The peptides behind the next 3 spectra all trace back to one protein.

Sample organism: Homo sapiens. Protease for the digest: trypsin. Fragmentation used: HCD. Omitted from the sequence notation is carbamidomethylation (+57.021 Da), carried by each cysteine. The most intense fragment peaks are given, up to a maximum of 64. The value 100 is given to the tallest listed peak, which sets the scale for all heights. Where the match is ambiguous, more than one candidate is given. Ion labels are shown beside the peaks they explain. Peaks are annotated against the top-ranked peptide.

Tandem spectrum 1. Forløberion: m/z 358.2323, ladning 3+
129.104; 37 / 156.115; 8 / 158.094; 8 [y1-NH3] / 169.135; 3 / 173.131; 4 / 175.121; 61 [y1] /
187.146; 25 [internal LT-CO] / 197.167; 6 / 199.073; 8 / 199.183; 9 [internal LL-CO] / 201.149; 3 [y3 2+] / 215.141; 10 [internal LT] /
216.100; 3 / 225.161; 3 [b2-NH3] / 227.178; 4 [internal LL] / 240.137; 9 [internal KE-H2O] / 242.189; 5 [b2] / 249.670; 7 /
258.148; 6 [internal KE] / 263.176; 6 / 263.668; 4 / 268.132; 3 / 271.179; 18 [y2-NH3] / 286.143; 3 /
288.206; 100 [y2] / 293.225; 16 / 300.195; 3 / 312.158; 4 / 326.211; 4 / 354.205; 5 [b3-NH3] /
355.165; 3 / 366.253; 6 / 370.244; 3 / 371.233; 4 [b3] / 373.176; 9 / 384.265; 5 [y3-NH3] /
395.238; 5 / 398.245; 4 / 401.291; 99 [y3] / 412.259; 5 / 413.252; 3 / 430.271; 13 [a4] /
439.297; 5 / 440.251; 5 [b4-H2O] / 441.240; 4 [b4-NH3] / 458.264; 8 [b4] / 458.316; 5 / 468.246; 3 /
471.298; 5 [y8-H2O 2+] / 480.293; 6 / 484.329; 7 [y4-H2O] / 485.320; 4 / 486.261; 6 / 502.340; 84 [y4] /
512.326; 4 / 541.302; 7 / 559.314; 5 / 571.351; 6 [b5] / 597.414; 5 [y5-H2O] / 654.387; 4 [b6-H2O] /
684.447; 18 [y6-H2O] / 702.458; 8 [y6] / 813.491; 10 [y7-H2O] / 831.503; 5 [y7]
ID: IKESLTLLR (98%)

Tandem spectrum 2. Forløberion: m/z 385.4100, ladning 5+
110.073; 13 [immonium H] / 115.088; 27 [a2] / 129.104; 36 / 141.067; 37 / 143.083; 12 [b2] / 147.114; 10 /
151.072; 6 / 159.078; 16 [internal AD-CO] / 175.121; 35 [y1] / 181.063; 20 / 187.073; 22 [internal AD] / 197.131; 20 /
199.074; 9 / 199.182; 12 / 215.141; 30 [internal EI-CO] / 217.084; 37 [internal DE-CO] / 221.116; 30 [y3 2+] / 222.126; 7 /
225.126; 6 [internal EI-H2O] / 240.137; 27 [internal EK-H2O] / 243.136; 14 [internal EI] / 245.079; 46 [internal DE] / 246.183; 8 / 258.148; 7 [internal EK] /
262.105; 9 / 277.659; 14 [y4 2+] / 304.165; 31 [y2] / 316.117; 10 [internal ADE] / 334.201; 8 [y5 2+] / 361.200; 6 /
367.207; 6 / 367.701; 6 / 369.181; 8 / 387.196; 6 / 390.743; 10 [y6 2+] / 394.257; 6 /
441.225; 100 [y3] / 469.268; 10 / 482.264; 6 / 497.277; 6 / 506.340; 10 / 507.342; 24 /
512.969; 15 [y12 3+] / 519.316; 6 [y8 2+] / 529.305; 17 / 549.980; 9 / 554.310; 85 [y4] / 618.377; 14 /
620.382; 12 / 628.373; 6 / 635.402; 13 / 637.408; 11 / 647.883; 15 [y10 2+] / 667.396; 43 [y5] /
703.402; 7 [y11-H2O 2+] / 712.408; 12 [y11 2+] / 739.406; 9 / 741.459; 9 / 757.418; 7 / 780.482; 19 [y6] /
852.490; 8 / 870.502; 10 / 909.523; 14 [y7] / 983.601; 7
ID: AADEIEKEKELLIHER (90%)

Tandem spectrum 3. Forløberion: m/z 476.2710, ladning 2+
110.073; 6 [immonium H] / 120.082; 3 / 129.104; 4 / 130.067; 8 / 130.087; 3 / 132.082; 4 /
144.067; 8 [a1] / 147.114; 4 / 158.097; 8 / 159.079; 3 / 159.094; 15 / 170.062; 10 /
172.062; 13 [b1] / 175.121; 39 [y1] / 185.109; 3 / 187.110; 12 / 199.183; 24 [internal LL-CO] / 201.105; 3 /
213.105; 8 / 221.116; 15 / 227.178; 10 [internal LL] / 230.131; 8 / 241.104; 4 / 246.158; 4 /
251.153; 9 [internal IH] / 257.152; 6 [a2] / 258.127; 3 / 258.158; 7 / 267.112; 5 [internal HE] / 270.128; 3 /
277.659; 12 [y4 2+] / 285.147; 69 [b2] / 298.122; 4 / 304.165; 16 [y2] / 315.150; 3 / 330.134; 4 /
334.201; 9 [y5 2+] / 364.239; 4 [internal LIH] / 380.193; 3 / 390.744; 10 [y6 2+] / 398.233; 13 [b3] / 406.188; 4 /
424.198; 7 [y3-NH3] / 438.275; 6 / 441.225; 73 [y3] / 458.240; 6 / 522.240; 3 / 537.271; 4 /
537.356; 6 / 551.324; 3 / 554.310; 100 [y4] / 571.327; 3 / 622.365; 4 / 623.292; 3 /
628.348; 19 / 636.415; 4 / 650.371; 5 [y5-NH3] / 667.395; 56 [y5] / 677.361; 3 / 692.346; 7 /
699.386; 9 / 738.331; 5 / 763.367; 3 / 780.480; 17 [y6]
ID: [Acetyl]-ELLIHER (99%)

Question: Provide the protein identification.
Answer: Ubiquitin thioesterase otulin (OTULIN, Q96BN8).

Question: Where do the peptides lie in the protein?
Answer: AADEIEKEKELLIHER (58-73), ELLIHER (67-73), IKESLTLLR (188-196).

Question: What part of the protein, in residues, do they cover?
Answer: 7% coverage, from 25 of 352 residues.